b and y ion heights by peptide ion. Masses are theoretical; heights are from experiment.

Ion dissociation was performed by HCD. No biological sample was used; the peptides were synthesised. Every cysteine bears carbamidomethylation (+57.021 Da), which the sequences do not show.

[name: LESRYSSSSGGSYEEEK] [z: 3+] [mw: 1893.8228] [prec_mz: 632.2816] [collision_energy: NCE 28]
[147.113, 84] (y1)
[243.134, 298] (b2)
[276.155, 196] (y2)
[349.156, 71] (y5^2)
[368.685, 60] (b6^2)
[392.672, 108] (y6^2)
[405.198, 86] (y3)
[421.182, 68] (y7^2)
[449.693, 44] (y8^2)
[455.717, 37] (b8^2)
[486.267, 42] (b4)
[493.209, 163] (y9^2)
[499.233, 18] (b9^2)
[534.241, 230] (y4)
[536.725, 42] (y10^2)
[556.254, 20] (b11^2)
[599.770, 44] (b12^2)
[649.330, 51] (b5)
[697.304, 377] (y5)
[736.362, 129] (b6)
[783.339, 42] (y14^2)
[784.336, 292] (y6)
[823.394, 367] (b7)
[826.855, 994] (y15^2)
[841.357, 587] (y7)
[891.377, 456] (y16^2)
[898.379, 999] (y8)
[910.427, 371] (b8)
[985.411, 432] (y9)
[997.458, 171] (b9)
[1054.480, 100] (b10)
[1072.443, 105] (y10)
[1111.501, 56] (b11)
[1159.475, 20] (y11)
[1198.533, 17] (b12)

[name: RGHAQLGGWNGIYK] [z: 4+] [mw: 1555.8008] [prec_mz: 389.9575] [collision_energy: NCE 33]
[147.113, 473] (y1)
[176.098, 149] (b3^2)
[211.617, 71] (b4^2)
[212.134, 8] (y3^2)
[214.130, 39] (b2)
[275.646, 999] (b5^2)
[310.176, 814] (y2)
[321.835, 9] (b9^3)
[332.188, 265] (b6^2)
[351.189, 420] (b3)
[360.699, 339] (b7^2)
[389.209, 315] (b8^2)
[422.226, 385] (b4)
[480.282, 242] (y4)
[482.249, 20] (b9^2)
[539.271, 13] (b10^2)
[550.284, 415] (b5)
[567.781, 42] (b11^2)
[594.325, 63] (y5)
[663.369, 68] (b6)
[720.390, 61] (b7)
[777.411, 222] (b8)
[963.491, 6] (b9)

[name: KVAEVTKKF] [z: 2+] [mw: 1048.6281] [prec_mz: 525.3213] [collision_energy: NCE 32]
[166.086, 73] (y1)
[228.171, 139] (b2)
[294.181, 418] (y2)
[299.208, 53] (b3)
[411.740, 40] (y7^2)
[422.276, 122] (y3)
[428.250, 40] (b4)
[442.782, 655] (b8^2)
[461.274, 81] (y8^2)
[523.324, 131] (y4)
[527.319, 144] (b5)
[622.392, 123] (y5)
[628.366, 147] (b6)
[751.435, 137] (y6)
[756.461, 458] (b7)
[822.472, 999] (y7)
[884.556, 43] (b8)
[921.540, 404] (y8)